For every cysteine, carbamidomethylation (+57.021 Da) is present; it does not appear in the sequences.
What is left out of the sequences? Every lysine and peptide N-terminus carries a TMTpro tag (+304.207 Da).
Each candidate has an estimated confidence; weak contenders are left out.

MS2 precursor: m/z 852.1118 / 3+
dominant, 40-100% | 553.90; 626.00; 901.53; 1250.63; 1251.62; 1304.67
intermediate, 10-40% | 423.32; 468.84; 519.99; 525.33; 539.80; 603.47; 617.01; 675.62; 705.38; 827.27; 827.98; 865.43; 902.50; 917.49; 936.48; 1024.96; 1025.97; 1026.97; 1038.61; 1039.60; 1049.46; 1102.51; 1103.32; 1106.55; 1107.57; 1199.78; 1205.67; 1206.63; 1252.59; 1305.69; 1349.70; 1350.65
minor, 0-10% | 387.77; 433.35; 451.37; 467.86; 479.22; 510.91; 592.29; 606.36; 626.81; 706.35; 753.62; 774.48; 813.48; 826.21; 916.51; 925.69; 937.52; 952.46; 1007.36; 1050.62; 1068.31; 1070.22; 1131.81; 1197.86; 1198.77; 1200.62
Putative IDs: {"DWVCALGVVPDHPVLLSGCR": "99%"}
Elemental formula: C107[13C]7H181N29[15N]2O31S2
Calculated mass: 2553.3157 Da
Bond coverage: 12 of 19
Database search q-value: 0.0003
Source protein: Kinesin-like protein KIF21A (KIF21A, Q7Z4S6)
Position in protein: 1585-1604
Taxon: Homo sapiens
Explained peaks: y8^2+ 451.37, y4 479.22, y9^2+ 519.99, b7^2+ 553.90, y5 592.29, b2 606.36, y11^2+ 626.00, y12^2+ 675.62, y6 or b3 705.38, y14^2+ 753.62, b4 865.43, y8 901.53, y8 isotope 902.50, b5 936.48, b5 isotope 937.52, y9 1038.61, y9 isotope 1039.60, b6 1049.46, b6 isotope 1050.62, y19^2+ 1068.31, b7 1106.55, b7 isotope 1107.57, b8 1205.67, b8 isotope 1206.63, y11 1250.63, y11 isotope 1251.62, b9 1304.67, b9 isotope 1305.69, y12 1349.70, y12 isotope 1350.65

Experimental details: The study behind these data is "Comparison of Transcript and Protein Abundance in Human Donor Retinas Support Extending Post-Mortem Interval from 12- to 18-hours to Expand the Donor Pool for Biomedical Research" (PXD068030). Sample source (organism): Homo sapiens. Experimental condition: material: retina (macular punch inferior to fovea); mixed in multiplex: post-mortem interval 12 h and 18 h, 7 donors; fraction: high pH fraction 32% acetonitrile. Enzymatic digestion was performed using trypsin. Instrument used: Orbitrap Eclipse. Fragmentation used: CID. Low-resolution MS/MS; allow 0.5 m/z on fragment masses.